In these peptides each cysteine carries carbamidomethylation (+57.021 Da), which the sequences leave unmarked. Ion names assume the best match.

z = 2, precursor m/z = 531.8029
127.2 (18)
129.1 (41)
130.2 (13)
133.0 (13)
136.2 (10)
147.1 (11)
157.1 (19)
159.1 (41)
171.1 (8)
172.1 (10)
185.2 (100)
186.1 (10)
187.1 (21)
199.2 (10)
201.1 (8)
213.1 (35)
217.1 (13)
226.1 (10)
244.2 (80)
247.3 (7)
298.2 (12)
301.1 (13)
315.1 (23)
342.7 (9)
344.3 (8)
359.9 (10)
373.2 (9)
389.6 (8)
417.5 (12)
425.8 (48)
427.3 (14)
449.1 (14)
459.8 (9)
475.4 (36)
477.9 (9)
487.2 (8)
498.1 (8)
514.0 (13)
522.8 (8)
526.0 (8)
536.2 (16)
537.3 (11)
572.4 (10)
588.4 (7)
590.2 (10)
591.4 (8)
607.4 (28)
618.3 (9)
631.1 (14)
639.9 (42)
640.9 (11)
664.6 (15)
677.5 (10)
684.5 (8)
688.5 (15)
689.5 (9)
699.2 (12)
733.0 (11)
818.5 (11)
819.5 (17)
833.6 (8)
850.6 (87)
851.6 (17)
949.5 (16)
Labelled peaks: 147.1 = y1+ +K | 244.2 = y2+ +P | 373.2 = y3+ +E | 536.2 = y4+ +Y | 850.6 = y6+ +WK | 425.8 = y6++ | 949.5 = y7+ +V | 475.4 = y7++ | 213.1 = b2+ +IV | 819.5 = b6+ | 129.1 = y1-H2O+ | 226.1 = y2-H2O+ | 185.2 = a2+ | 522.8 = prec-H2O++ | 136.2 = Y immonium | 159.1 = W immonium | 851.6 = y6+ 13C
Suggested sequence: IVWKYEPK [near certain]
Precursor mass error: +0.3 ppm | Share of listed intensity explained: 50% | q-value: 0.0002 | Order not shown by the fragments: W3-K4

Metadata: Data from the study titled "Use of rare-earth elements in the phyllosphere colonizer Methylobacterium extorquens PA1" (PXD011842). Material from Methylorubrum extorquens PA1 was analysed. The sample: strain: PA1; material: bacterial cells; setting: in planta (Arabidopsis thaliana phyllosphere). Digestion was done with trypsin. Fragmentation was carried out by HCD, with Orbitrap Fusion as the instrument. Expect fragment mass errors of up to 0.5 m/z.